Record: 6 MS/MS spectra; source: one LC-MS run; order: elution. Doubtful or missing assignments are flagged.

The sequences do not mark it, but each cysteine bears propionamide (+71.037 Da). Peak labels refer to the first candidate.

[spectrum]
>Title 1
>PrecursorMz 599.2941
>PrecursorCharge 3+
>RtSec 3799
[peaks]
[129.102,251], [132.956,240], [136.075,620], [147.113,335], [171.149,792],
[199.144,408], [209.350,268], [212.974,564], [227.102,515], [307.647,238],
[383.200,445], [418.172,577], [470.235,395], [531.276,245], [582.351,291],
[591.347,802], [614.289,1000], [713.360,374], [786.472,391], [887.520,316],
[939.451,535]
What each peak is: 171.149 a2; 199.144 b2; 227.102 int(PE); 307.647 y5^2; 418.172 y3; 470.235 y8^2; 614.289 y5; 713.360 y6; 939.451 y8
Candidate: VVIACEGNPEVPVHFD, probability 90%
Molecular formula: C80H122N20O25S; Mass error: -0.3 ppm; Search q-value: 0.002

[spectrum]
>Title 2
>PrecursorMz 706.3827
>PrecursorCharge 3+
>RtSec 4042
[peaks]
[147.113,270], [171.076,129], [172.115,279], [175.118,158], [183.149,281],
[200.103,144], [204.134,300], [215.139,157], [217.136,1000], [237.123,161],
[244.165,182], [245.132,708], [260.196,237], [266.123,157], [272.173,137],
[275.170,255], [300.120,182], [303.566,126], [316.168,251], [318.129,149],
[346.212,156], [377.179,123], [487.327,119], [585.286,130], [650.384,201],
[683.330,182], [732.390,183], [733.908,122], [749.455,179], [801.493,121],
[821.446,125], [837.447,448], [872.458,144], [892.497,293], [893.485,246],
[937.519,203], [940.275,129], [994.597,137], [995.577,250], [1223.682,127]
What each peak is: 147.113 y1; 200.103 int(AQ); 217.136 a2; 244.165 y4^2; 245.132 b2; 260.196 y2; 316.168 b3; 377.179 int(VYN); 487.327 y4; 650.384 y5; 683.330 int(PLKDND); 732.390 y12^2; 749.455 y6; 837.447 y14^2
Candidate: MLAQPLKDNDVE(me)VYNIIK, probability 85%
Molecular formula: C95H157N23O29S; Mass error: +1.2 ppm; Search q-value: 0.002

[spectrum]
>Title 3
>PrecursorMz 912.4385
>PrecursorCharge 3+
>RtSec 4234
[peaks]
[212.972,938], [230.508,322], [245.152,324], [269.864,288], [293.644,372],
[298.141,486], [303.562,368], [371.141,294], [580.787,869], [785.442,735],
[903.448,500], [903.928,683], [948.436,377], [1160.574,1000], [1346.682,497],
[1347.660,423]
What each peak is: none
Candidate: unidentified

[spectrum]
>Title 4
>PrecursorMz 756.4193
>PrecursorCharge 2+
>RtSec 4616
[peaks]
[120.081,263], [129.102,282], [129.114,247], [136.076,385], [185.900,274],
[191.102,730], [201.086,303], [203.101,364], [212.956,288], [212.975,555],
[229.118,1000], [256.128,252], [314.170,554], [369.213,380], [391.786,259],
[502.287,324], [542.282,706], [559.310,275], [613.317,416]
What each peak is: 191.102 y2; 229.118 b2; 314.170 int(IEA); 369.213 int(GPLT); 502.287 y5; 542.282 b5; 559.310 y6
Candidate: VEIEAIAVQGPLTTA, probability 90%
Molecular formula: C67H114N16O23; Mass error: -0.1 ppm; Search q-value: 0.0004

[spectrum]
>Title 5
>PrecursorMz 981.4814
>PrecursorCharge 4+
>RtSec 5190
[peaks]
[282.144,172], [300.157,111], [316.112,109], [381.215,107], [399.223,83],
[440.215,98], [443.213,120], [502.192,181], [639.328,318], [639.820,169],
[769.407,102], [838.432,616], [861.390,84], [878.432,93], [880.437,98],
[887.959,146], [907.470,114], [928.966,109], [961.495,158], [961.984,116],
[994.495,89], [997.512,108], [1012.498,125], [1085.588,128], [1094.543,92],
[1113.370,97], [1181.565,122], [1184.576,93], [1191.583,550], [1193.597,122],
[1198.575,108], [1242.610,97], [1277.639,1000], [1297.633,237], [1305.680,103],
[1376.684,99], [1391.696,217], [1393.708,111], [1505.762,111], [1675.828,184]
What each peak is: 316.112 int(AED); 399.223 int(VPTT); 443.213 b4; 502.192 int(WAED); 639.328 y10^2; 769.407 b8; 838.432 y14^2; 880.437 b9-H2O; 887.959 y15^2; 907.470 y7; 961.495 y16^2; 994.495 y8; 1012.498 b10; 1181.565 b11-NH3; 1184.576 y20^2; 1198.575 b11; 1277.639 y10; 1297.633 b12; 1376.684 y11; 1675.828 y14
Candidate: VDLDVGGLENWVWAEDMAFVPTTVPWSPEHQIQR selected as M+1, probability 90%
Molecular formula: C179H261N45O53S; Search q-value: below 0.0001

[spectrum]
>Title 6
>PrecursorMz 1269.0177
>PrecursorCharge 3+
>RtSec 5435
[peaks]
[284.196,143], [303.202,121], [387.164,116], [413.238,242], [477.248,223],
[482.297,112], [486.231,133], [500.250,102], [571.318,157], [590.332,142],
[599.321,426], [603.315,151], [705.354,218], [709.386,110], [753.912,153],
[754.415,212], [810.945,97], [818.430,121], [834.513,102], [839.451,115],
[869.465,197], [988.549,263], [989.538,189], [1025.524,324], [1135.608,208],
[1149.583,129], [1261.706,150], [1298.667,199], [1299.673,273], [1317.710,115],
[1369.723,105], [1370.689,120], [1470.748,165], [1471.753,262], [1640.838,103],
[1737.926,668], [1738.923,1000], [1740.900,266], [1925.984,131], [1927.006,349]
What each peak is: 284.196 b3; 303.202 y3; 387.164 int(AEW); 413.238 b4; 477.248 y4; 482.297 int(PLSLA); 500.250 int(LAEW); 571.318 a5; 590.332 y5; 599.321 b5; 603.315 int(PGLTAY); 705.354 y6; 818.430 y7; 869.465 y16^2; 988.549 y9; 1025.524 b9; 1135.608 y10; 1298.667 y11; 1299.673 y11 M+1; 1369.723 y12; 1470.748 y13; 1471.753 y13 M+1; 1737.926 y16; 1738.923 y16 M+1; 1925.984 y18
Candidate: VLAEWPDTLPLSLALGTVGMPGLTAYFGLLDICGVK selected as M+3, probability 90%
Molecular formula: C177H281N39O49S2; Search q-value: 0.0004

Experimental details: Material from Bos taurus was analysed. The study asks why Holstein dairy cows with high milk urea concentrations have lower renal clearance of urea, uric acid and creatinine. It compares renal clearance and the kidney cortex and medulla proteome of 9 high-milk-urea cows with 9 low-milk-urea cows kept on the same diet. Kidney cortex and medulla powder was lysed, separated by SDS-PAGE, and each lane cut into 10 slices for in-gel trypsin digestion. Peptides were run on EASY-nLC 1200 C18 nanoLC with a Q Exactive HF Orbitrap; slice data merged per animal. The sample: strain: German Holstein; material: kidney cortex and medulla; medium: total mixed ration, 15% crude protein. Enzyme used for proteolysis: trypsin. Spectrometer: Q Exactive HF.